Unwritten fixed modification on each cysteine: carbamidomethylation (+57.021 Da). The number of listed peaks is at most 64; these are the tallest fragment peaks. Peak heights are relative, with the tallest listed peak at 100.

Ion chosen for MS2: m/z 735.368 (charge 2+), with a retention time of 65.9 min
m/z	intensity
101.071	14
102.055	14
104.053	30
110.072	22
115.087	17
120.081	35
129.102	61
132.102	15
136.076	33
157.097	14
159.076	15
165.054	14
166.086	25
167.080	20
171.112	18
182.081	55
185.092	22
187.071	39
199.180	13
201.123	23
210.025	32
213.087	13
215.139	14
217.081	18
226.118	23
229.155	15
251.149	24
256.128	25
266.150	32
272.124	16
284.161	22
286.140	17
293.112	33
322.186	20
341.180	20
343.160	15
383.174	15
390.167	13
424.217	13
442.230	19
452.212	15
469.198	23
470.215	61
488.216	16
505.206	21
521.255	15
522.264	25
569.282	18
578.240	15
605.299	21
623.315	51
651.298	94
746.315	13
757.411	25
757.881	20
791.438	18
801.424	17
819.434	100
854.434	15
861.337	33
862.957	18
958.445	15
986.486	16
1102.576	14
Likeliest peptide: LHAAETPVPSVGEY (prob. 99%)
Modifications: none | Monoisotopic mass: 1468.7198 Da | Explained intensity: 41% | Bonds covered: 7 of 13 | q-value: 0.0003 | Precursor neutral mass: 1468.721 Da
Labelled peaks: 182.081 is y1; 651.298 is y6; 251.149 is b2; 322.186 is b3; 522.264 is b5; 623.315 is b6; 819.434 is b8; 1102.576 is b11; 293.112 is y2-H2O; 605.299 is b6-H2O; 801.424 is b8-H2O; 791.438 is a8; 266.150 is internal-VPS-H2O; 272.124 is internal-AAE; 284.161 is internal-VPS; 286.140 is internal-VGE; 341.180 is internal-PSVG; 102.055 is imm(E); 110.072 is imm(H); 136.076 is imm(Y)

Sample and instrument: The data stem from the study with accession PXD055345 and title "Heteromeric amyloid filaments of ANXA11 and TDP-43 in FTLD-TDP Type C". The sample analysed here came from Homo sapiens. Sample details: material: prefrontal cortex, sarkosyl-insoluble filament extract; clinical group: FTLD-TDP type C; extract: sarkosyl-insoluble, chymotrypsin digest; fraction: 1. Proteolytic enzyme: chymotrypsin. Fragment spectra were generated by HCD and measured on Q Exactive Plus.